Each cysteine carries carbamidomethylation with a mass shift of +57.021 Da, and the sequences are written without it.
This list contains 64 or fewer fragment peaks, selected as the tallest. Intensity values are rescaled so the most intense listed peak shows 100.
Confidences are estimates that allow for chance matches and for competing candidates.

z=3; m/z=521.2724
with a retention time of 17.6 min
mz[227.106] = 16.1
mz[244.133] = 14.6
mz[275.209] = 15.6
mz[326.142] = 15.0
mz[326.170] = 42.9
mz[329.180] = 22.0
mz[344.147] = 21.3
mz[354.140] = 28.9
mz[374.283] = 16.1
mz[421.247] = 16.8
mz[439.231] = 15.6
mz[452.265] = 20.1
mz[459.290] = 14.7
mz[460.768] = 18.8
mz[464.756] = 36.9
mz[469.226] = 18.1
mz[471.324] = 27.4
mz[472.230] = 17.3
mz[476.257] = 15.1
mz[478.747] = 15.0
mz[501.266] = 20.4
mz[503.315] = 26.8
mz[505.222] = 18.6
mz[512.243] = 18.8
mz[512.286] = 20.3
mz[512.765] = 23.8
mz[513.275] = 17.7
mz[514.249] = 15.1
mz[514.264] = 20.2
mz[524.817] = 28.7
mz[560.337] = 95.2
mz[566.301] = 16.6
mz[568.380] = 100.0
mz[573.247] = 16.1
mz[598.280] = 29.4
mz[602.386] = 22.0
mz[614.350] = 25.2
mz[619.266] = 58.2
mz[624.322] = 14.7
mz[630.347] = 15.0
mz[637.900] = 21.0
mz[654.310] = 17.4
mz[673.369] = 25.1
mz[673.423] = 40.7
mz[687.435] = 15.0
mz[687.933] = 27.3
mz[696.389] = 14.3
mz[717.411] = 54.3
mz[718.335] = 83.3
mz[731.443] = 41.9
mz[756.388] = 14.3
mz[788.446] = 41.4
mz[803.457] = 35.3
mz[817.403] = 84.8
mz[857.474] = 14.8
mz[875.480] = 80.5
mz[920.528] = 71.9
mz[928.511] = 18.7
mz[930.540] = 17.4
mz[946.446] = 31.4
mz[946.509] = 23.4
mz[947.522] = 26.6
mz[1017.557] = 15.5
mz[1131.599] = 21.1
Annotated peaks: 275.209 = y2 | 329.180 = internal TIN | 344.147 = internal DVE | 464.756 = y9-H2O++ | 503.315 = y4 | 566.301 = y11++ | 598.280 = b6-H2O | 602.386 = y5 | 673.369 = y13++ | 717.411 = y6 | 788.446 = y7 | 857.474 = y8-H2O | 875.480 = y8 | 928.511 = y9-H2O | 946.509 = y9 | 1017.557 = y10 | 1131.599 = y11
Best candidate: SETINAASADVEVKK
Reliability: near certain
Chemical formula: C65H112N18O26
Theoretical neutral mass: 1560.7995 Da
Precursor mass error: -2.7 ppm
Cleavages seen: 10 of 14
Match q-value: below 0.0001
Neutral mass: 1560.795 Da

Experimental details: The sample analysed here came from Flavobacterium sp. F52. The peptides come from proteins digested with trypsin. Which instrument? Orbitrap Fusion.